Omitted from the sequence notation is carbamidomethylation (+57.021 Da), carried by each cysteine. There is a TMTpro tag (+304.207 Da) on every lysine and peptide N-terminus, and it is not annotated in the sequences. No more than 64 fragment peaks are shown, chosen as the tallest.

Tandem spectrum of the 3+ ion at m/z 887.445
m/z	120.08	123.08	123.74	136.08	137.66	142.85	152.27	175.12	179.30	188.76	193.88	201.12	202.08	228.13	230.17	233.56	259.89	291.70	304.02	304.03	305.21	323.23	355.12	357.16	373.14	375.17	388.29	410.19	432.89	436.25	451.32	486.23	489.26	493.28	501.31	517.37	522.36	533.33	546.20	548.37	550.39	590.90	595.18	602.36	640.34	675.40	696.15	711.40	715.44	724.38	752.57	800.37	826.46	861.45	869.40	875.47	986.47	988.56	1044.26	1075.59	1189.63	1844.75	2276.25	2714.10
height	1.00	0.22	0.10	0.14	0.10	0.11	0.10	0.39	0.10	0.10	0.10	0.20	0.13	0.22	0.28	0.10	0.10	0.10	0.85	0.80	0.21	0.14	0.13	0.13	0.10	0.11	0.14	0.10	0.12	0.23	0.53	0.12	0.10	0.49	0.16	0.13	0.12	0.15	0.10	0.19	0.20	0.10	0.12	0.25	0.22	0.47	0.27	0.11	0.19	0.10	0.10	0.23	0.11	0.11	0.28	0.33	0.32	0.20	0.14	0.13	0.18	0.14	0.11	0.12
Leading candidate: MGFCSVQEDINSLCLTVVQR (firm, 99%)
Mods: only the fixed ones; Calculated monoisotopic mass: 2659.3093 Da
Peak identities:
- 120.08: immonium F
- 493.28: b2
- 175.12: y1
- 875.47: y7
- 986.47: b6
- 869.40: b5-H2O
- 602.36: y5
- 436.25: b1
- 800.37: b4
- 640.34: b3
- 305.21: tag ion
- 988.56: y8
- 715.44: y6
- 1189.63: y10
- 501.31: y4
- 357.16: CLT-H2O internal
- 355.12: QED-H2O internal
- 1075.59: y9
- 375.17: CLT internal
- 373.14: QED internal

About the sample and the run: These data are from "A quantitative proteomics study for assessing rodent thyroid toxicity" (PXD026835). Taxon: Rattus norvegicus. The sample: strain: Wistar (RjHan:WI), male; material: liver; fraction: 2. Peptides were produced with trypsin as the protease. The spectra come from Q Exactive HF, and fragmentation was by HCD.